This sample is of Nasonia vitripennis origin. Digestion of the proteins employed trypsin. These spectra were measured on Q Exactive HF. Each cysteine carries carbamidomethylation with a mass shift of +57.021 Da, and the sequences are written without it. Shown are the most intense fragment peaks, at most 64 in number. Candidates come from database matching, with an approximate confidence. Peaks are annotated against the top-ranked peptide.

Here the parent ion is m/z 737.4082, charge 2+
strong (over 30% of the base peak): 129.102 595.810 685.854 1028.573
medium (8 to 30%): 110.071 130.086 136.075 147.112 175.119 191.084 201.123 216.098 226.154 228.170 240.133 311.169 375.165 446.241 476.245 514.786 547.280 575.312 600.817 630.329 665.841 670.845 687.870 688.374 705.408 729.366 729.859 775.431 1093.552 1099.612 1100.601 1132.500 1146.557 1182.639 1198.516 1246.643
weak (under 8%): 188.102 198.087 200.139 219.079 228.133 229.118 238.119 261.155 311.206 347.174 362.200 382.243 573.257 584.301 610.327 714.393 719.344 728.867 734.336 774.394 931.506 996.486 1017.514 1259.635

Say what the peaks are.
147.112 (y1), 362.200 (y3), 476.245 (y4), 575.312 (y5), 775.431 (y7), 931.506 (y9), 1028.573 (y10), 514.786 (y10²⁺), 1099.612 (y11), 1246.643 (y12), 687.870 (y13²⁺), 228.170 (b2), 446.241 (b4), 129.102 (y1-H2O), 130.086 (y1-NH3), 1182.639 (y12-CH4SO), 311.206 (b3-CH4SO), 382.243 (b4-CH4SO), 705.408 (parent-CH4SO²⁺), 347.174 (internal-KM(ox)A), 688.374 (y13²⁺+i)

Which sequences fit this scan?
VKM(ox)APGVTVVNSQK
How sure: almost certain
Apparently also in the isolation window: NTIEDKQEQLEK [z=2] - 216.098 (b2), 774.394 (y6), 1017.514 (y8), 1146.557 (y9), 1259.635 (y10)